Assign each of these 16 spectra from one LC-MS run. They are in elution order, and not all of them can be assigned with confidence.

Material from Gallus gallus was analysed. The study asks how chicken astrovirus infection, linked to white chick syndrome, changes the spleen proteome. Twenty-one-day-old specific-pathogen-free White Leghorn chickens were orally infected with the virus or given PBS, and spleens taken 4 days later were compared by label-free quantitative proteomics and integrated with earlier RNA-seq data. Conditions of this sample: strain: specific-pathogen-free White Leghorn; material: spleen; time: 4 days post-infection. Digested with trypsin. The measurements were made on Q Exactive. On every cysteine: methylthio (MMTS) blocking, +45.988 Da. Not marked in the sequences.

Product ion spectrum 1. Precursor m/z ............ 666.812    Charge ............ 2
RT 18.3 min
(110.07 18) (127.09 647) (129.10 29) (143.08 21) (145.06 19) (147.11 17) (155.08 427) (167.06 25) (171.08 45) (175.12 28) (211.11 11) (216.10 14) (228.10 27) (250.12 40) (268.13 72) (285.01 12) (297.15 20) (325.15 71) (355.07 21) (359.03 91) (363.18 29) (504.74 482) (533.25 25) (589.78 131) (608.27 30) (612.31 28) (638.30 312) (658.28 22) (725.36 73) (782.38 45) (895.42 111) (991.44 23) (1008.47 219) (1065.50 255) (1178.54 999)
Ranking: {"GPP(+15.99)GP(+15.99)P(+15.99)GP(+15.99)P(+15.99)GPP(+15.99)GR": 0.65, "something else": 0.35}
Interpreted peaks:
- a2, 127.09
- internal P(+15.99)G-CO, 143.08
- b2, 155.08
- internal P(+15.99)G, 171.08
- y1, 175.12
- internal PP(+15.99), 211.11
- b3-H2O, 250.12
- b3, 268.13
- a4, 297.15
- b4, 325.15
- y7(2+), 363.18
- y10(2+), 504.74
- y11(2+), 533.25
- y12(2+), 589.78
- b7, 608.27
- y6, 612.31
- y13(2+), 638.30
- y7, 725.36
- y8, 782.38
- y9, 895.42
- y10-NH3, 991.44
- y10, 1008.47
- y11, 1065.50
- y12, 1178.54

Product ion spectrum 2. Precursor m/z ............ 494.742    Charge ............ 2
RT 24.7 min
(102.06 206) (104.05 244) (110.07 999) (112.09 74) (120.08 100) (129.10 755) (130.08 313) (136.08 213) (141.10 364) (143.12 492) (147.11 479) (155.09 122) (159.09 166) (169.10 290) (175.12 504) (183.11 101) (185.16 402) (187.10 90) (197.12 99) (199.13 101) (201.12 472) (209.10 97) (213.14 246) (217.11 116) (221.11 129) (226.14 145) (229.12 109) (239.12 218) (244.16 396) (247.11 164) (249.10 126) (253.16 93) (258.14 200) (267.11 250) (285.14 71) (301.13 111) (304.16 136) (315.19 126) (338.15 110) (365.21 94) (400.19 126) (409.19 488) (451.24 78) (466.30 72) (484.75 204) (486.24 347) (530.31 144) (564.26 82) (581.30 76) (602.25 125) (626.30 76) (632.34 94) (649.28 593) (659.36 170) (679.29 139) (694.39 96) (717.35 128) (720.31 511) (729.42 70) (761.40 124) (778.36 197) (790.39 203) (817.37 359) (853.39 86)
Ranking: {"GIPASEEER with an M+1 precursor": 0.99}
Interpreted peaks:
- imm. E, 102.06
- imm. R-NH3, 112.09
- a2, 143.12
- y1, 175.12
- y2, 304.16
- y7-H2O(2+), 400.19
- y7(2+), 409.19
- y5, 649.28
- y6, 720.31
- y7, 817.37

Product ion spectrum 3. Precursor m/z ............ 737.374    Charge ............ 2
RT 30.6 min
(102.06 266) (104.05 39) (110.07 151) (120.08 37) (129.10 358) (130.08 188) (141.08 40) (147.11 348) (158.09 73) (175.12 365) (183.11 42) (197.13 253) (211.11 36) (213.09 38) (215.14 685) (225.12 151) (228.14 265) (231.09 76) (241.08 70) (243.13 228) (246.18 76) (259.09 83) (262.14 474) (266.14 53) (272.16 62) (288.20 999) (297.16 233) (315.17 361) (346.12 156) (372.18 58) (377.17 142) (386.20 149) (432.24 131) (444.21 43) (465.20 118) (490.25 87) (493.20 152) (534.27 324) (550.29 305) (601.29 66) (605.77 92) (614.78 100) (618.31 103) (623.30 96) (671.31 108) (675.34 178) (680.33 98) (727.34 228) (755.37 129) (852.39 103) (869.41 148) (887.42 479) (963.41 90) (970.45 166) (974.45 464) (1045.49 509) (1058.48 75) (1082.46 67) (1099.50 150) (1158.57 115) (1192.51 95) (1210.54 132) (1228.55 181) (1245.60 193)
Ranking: {"INSLASPDQDREK with an M+1 precursor": 0.99}
Interpreted peaks:
- imm. E, 102.06
- y1, 147.11
- b2-NH3, 211.11
- b2, 228.14
- internal SLA, 272.16
- b3-H2O, 297.16
- b3, 315.17
- internal NSLA, 386.20
- y7(2+), 444.21
- y11(2+), 623.30
- y5, 675.34
- y12(2+), 680.33
- y7-H2O, 869.41
- y7, 887.42
- y8, 974.45
- y9, 1045.49
- y10, 1158.57
- y11, 1245.60

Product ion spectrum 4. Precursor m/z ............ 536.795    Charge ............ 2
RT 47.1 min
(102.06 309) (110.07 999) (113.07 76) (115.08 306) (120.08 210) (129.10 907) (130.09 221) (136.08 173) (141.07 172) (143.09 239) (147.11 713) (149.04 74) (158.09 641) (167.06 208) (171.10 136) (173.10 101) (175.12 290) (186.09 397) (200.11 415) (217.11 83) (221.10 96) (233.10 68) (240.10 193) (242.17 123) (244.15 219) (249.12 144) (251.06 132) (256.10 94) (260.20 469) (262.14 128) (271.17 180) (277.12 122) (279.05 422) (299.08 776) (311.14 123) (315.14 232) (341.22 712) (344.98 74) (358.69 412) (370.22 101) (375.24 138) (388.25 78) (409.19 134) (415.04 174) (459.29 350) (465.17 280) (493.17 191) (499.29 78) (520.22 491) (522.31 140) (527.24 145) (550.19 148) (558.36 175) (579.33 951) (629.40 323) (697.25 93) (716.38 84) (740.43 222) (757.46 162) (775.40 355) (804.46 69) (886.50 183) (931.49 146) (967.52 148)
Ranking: {"NAEQAVAQLK with an M+1 precursor": 0.99}
Interpreted peaks:
- imm. E, 102.06
- y1-NH3, 130.09
- y1, 147.11
- a2, 158.09
- b2, 186.09
- y2, 260.20
- y5-NH3(2+), 271.17
- y3, 388.25
- y4, 459.29
- y5, 558.36
- y6, 629.40
- y7-NH3, 740.43
- y7, 757.46
- y8, 886.50

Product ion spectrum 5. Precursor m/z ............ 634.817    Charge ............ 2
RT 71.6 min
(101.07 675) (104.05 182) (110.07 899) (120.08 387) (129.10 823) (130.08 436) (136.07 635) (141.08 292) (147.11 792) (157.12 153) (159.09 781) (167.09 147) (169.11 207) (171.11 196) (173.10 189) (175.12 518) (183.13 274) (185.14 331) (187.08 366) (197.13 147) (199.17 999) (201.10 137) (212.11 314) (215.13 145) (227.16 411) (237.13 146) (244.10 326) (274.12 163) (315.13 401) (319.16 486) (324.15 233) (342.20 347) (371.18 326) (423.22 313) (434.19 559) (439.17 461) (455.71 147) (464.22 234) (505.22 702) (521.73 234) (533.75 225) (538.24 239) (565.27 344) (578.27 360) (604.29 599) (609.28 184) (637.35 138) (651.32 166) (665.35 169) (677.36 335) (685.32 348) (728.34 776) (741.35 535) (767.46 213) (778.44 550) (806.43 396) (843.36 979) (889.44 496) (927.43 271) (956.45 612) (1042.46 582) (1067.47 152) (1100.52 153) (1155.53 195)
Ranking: {"ILDWHVAN(+0.98)GDK": 0.98}
Interpreted peaks:
- imm. H, 110.07
- y1, 147.11
- y3, 319.16
- b3, 342.20
- y7(2+), 371.18
- y4, 434.19
- internal DWH, 439.17
- y8-NH3(2+), 455.71
- y8(2+), 464.22
- y5, 505.22
- y9(2+), 521.73
- internal DWHV, 538.24
- y10(2+), 578.27
- y6, 604.29
- a5, 637.35
- b5, 665.35
- y7, 741.35
- y8, 927.43
- y9, 1042.46
- y10, 1155.53

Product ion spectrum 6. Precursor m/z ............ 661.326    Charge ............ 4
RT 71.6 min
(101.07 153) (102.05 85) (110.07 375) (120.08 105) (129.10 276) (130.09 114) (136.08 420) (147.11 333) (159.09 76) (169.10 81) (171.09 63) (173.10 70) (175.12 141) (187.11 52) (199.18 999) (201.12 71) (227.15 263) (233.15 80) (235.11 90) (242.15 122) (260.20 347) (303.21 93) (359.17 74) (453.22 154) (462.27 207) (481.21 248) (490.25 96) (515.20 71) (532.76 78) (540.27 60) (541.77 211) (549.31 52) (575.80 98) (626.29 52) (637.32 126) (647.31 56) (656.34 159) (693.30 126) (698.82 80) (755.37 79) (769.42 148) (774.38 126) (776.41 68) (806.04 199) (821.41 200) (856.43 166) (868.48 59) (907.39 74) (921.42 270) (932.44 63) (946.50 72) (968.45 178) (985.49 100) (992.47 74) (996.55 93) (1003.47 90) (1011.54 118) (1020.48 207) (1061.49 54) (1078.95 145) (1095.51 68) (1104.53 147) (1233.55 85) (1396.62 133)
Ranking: {"LISGAQHPGSAAGVYETTQHFN(+0.98)DIK": 0.85, "something else": 0.15}
Interpreted peaks:
- imm. Q, 101.07
- imm. E, 102.05
- imm. H, 110.07
- imm. F, 120.08
- y1-NH3, 130.09
- imm. Y, 136.08
- y1, 147.11
- a2, 199.18
- y2, 260.20
- y4, 490.25
- y5, 637.32
- y11(2+), 698.82
- y6, 774.38
- y23(3+), 806.04
- y18(2+), 968.45
- y8-H2O, 985.49
- y8, 1003.47
- y9, 1104.53
- y10, 1233.55
- y11, 1396.62

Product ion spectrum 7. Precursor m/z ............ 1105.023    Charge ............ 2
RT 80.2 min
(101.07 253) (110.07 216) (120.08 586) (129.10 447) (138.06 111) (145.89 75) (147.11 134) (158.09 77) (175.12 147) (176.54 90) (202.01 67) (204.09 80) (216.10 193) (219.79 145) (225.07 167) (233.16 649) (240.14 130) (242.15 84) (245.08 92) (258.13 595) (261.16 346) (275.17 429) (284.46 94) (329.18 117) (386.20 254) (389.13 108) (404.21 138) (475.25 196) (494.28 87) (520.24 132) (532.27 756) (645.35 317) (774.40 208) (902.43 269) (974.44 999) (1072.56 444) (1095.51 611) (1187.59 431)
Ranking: {"FLGSDEEDKDGLQELGAEQK with an M+1 precursor": 0.99}
Interpreted peaks:
- imm. F, 120.08
- y1-H2O, 129.10
- y1, 147.11
- a2, 233.16
- internal DE, 245.08
- b2, 261.16
- y2, 275.17
- y3-H2O, 386.20
- internal GSDE, 389.13
- y3, 404.21
- y4, 475.25
- b5, 520.24
- y5, 532.27
- y6, 645.35
- y7, 774.40
- y18(2+), 974.44
- y10, 1072.56
- precursor-H2O(2+), 1095.51
- y11, 1187.59

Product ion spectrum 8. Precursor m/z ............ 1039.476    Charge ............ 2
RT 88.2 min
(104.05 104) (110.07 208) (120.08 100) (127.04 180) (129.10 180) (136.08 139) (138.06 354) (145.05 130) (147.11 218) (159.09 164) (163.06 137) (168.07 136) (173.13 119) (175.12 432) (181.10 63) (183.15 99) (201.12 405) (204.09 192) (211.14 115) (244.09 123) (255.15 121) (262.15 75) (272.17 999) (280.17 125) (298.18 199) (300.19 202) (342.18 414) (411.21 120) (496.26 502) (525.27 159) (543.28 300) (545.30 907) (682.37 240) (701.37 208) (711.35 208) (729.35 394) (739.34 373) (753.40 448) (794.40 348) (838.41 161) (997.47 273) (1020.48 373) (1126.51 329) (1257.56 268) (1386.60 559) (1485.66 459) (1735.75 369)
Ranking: {"MPLSYVEMEEDAHPSVSR with an M+1 precursor": 0.99}
Interpreted peaks:
- imm. M, 104.05
- imm. H, 110.07
- imm. Y, 136.08
- y1, 175.12
- internal PL-CO, 183.15
- internal PL, 211.14
- y2, 262.15
- internal PLS-H2O, 280.17
- internal PLS, 298.18
- b3, 342.18
- b4-H2O, 411.21
- y5, 545.30
- y6, 682.37
- y7, 753.40
- y9, 997.47
- y10, 1126.51
- y11, 1257.56
- y12, 1386.60
- y13, 1485.66
- y15, 1735.75

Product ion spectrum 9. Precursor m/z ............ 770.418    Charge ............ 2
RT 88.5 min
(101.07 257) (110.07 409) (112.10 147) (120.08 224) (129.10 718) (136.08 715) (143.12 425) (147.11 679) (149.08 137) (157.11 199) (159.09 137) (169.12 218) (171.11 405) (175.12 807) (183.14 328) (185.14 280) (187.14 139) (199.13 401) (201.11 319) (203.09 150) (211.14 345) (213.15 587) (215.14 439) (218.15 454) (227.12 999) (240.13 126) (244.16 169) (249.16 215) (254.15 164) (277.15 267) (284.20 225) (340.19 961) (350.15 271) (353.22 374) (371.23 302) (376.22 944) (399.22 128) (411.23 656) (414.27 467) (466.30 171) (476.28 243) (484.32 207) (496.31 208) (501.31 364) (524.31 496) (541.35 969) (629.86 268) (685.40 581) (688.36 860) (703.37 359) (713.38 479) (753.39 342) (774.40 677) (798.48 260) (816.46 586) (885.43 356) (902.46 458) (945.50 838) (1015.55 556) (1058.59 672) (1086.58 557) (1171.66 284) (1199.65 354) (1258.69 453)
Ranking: {"IPELALQASDSPVAK with an M+1 precursor": 0.90}
Interpreted peaks:
- imm. Q, 101.07
- y1-H2O, 129.10
- b2, 211.14
- y2, 218.15
- b3, 340.19
- internal PELA, 411.23
- y4, 414.27
- a5, 496.31
- y5, 501.31
- b5, 524.31
- y7, 703.37
- y14(2+), 713.38
- y8, 774.40
- y9-NH3, 885.43
- y9, 902.46
- y10, 1015.55
- y11, 1086.58
- y12, 1199.65

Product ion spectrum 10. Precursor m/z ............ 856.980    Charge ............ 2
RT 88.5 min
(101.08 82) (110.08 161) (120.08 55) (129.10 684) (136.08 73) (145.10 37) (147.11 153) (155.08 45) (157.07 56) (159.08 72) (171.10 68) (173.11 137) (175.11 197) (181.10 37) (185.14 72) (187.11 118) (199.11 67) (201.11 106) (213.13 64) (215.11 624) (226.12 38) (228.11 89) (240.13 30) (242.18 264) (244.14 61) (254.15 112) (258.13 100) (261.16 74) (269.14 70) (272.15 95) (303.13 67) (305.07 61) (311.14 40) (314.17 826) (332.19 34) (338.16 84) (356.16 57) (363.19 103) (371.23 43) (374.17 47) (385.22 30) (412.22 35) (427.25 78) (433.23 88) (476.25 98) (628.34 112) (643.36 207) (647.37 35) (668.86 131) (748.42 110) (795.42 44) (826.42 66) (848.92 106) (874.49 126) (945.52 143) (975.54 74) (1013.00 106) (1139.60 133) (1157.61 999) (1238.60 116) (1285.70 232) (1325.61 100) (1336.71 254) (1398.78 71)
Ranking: {"DVVIKPDAPSTLLSEK with an M+1 precursor": 0.99}
Interpreted peaks:
- y1-H2O, 129.10
- y1, 147.11
- a2, 187.11
- b2, 215.11
- b3, 314.17
- y3, 363.19
- internal KPDA, 412.22
- b4, 427.25
- y12(2+), 643.36
- y8, 874.49
- y9, 945.52
- y11-H2O, 1139.60
- y11, 1157.61
- y12, 1285.70
- y13, 1398.78

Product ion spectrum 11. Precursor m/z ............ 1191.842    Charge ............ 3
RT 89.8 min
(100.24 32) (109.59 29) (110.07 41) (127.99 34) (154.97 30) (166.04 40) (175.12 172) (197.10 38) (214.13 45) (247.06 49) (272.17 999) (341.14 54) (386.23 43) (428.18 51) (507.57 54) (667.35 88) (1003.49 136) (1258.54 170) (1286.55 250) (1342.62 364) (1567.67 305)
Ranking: {"GRPLENPCQSSAPCPSSPSDGAPENVQSTAEDPR with an M+1 precursor": 0.60, "something else": 0.40}
Interpreted peaks:
- y1, 175.12
- b2-NH3, 197.10
- b2, 214.13
- internal PC, 247.06
- y2, 272.17
- internal ENP, 341.14
- internal PSDGA, 428.18
- b6, 667.35
- b12, 1286.55
- y12, 1342.62
- y15-H2O, 1567.67

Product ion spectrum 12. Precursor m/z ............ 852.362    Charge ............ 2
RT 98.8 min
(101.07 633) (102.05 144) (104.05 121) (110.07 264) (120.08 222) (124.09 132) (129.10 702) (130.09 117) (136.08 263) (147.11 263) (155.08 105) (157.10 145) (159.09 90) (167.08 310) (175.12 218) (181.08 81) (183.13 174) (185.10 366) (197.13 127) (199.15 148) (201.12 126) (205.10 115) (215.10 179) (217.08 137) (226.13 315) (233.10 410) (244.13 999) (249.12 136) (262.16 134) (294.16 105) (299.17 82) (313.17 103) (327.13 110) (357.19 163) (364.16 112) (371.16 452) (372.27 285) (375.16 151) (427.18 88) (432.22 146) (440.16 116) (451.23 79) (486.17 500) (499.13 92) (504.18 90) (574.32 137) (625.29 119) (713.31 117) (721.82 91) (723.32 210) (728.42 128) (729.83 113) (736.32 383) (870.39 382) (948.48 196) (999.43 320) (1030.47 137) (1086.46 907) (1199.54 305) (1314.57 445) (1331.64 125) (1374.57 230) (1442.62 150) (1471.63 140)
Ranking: {"EMQDLSEFCSDKPK with an M+1 precursor": 0.99}
Interpreted peaks:
- a1, 102.05
- imm. M, 104.05
- imm. F, 120.08
- a2, 233.10
- y7-NH3(2+), 427.18
- internal FCSD, 499.13
- b4, 504.18
- y5, 574.32
- y12-NH3(2+), 713.31
- y12(2+), 721.82
- y6, 723.32
- y7, 870.39
- y8, 999.43
- y9, 1086.46
- y10, 1199.54
- y11, 1314.57
- y12, 1442.62

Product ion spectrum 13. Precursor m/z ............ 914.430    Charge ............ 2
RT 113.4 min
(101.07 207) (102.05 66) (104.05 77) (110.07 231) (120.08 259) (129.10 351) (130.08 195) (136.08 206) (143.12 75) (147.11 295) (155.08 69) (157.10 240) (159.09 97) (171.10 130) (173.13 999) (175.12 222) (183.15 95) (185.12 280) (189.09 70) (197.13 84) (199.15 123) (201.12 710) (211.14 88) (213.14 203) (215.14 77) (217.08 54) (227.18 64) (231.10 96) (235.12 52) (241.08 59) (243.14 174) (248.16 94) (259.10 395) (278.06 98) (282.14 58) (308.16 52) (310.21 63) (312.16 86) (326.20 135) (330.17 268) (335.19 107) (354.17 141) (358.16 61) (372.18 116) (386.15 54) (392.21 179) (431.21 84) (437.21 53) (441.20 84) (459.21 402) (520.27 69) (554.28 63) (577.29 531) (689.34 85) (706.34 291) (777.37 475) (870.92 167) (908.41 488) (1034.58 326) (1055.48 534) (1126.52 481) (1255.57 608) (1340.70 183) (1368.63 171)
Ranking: {"TVEEIEAFMAEGQGSTK with an M+1 precursor": 0.99}
Interpreted peaks:
- imm. Q, 101.07
- imm. M, 104.05
- imm. F, 120.08
- y1-H2O, 129.10
- a2, 173.13
- internal ST, 189.09
- internal EI-CO, 215.14
- internal EI, 243.14
- y2, 248.16
- b3-H2O, 312.16
- b3, 330.17
- y3, 335.19
- internal EEI-H2O, 354.17
- internal VEE, 358.16
- internal EEI, 372.18
- y4, 392.21
- a4, 431.21
- b4-H2O, 441.20
- b4, 459.21
- y5, 520.27
- b5-H2O, 554.28
- y6, 577.29
- y7, 706.34
- y8, 777.37
- y9, 908.41
- y10, 1055.48
- y11, 1126.52
- y12, 1255.57
- y13, 1368.63

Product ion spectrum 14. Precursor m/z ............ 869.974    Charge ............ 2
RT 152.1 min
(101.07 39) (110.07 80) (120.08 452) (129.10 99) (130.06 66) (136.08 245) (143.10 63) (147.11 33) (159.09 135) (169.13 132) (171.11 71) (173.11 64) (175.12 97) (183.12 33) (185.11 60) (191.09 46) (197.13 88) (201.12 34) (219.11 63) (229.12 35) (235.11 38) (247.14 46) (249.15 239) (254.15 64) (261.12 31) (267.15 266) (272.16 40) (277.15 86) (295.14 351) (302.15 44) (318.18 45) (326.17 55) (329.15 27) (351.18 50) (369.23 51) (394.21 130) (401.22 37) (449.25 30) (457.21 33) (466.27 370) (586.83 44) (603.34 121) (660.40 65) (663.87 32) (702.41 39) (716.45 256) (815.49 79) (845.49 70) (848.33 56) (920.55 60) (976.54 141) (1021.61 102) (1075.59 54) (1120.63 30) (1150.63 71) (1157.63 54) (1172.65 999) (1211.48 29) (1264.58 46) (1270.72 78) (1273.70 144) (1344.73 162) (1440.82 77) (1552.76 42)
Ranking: {"FFVATPVMEPAFIIR with an M+1 precursor": 0.99}
Interpreted peaks:
- imm. F, 120.08
- y1, 175.12
- internal PV, 197.13
- internal AF, 219.11
- internal FV, 247.14
- internal VAT-H2O, 254.15
- a2, 267.15
- internal VAT, 272.16
- b2, 295.14
- internal FVA, 318.18
- b3, 394.21
- internal PVME, 457.21
- y10(2+), 586.83
- y12-H2O(2+), 663.87
- y6, 716.45
- y7, 845.49
- y8, 976.54
- y9, 1075.59
- y10, 1172.65
- y11, 1273.70
- y12, 1344.73

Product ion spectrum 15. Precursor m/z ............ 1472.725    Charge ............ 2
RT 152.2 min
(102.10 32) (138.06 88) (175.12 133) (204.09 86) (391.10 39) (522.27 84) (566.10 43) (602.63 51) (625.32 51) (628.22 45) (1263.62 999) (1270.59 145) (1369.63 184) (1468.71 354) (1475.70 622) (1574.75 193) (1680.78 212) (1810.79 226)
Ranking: {"AALAGGTTMIMDHVVPDPESSLVEAFER with an M+1 precursor": 0.60, "something else": 0.40}
Interpreted peaks:
- y1, 175.12
- y4, 522.27
- b8-H2O, 625.32
- y11, 1263.62
- b13, 1270.59
- b14, 1369.63
- b15, 1468.71
- y13, 1475.70
- y14, 1574.75
- b17, 1680.78

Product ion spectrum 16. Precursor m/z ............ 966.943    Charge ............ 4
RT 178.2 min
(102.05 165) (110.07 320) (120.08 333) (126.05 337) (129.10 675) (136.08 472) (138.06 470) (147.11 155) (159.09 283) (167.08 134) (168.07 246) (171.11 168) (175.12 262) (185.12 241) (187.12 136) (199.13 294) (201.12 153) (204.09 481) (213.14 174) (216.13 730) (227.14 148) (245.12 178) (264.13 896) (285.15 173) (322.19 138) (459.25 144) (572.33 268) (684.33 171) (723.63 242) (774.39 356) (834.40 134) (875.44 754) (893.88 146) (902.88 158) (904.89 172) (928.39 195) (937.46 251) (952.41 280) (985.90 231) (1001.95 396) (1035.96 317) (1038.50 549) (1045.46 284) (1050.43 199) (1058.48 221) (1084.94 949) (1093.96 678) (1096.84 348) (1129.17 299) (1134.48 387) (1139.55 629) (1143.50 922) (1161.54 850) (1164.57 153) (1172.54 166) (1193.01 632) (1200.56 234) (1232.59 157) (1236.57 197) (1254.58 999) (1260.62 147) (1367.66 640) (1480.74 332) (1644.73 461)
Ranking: {"SKS(+79.97)PPPPEEEPREGEEDESVVILDTYTSDLHFR": 0.95}
Interpreted peaks:
- imm. E, 102.05
- imm. H, 110.07
- imm. F, 120.08
- imm. Y, 136.08
- y1, 175.12
- b2, 216.13
- b3-H3PO4, 285.15
- y2, 322.19
- y3, 459.25
- y4, 572.33
- y11(2+), 684.33
- y6, 774.39
- y7, 875.44
- b16(2+), 928.39
- b17(2+), 985.90
- y8, 1038.50
- b18(2+), 1050.43
- b19-H2O(2+), 1084.94
- b19(2+), 1093.96
- y28(3+), 1096.84
- y29(3+), 1129.17
- b20-H2O(2+), 1134.48
- y9, 1139.55
- b20(2+), 1143.50
- y30(3+), 1161.54
- b21(2+), 1193.01
- b22-H3PO4(2+), 1200.56
- y10-H2O, 1236.57
- y10, 1254.58
- y11, 1367.66
- y12, 1480.74
- y28(2+), 1644.73